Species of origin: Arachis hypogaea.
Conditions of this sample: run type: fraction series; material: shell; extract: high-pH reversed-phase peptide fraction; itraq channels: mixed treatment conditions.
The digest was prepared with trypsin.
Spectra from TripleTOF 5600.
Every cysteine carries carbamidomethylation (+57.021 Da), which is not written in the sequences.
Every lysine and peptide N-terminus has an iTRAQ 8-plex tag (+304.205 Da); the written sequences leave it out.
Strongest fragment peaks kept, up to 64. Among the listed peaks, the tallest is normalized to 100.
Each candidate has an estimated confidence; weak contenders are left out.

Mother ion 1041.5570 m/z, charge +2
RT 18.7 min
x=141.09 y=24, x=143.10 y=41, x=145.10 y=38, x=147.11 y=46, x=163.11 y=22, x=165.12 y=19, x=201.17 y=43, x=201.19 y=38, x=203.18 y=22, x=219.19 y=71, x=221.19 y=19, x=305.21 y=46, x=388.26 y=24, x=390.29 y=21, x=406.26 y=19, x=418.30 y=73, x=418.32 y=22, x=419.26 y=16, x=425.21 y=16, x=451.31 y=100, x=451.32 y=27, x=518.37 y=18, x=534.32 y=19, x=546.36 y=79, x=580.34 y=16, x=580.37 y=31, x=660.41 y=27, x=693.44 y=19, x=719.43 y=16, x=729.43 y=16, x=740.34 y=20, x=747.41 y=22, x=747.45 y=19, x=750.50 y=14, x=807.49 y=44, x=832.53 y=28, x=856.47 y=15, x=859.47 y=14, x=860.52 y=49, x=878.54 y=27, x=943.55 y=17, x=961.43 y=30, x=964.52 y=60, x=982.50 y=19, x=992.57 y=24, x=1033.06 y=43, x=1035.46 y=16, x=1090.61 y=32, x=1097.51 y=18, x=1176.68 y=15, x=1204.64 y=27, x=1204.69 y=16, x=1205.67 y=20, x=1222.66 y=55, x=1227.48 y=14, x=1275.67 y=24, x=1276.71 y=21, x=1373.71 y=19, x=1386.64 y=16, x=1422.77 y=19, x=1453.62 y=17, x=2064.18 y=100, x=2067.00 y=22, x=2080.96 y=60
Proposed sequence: LQNSLTENANLEK - 99%
PTMs: only the fixed ones | Formula: C75[13C]14H152N24[15N]2O30 | Calculated monoisotopic mass: 2081.1578 Da | Matched intensity: 33% | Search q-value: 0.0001 | Precursor neutral mass: 2081.099 Da
Interpreted peaks: b2 = 546.36 | b1 = 418.30 | y8 = 1222.66 | b5 = 860.52 | y4 = 807.49 | parent-NH3++ = 1033.06 | b7 = 1090.61 | y2 = 580.37 | y1 = 451.32 | b8 = 1204.64 | b3 = 660.41 | y5 = 878.54 | y6 = 992.57 | b9 = 1275.67 | y10 = 1422.77 | y3 = 693.44 | a2 = 518.37 | b6-H2O = 943.55 | b4-H2O = 729.43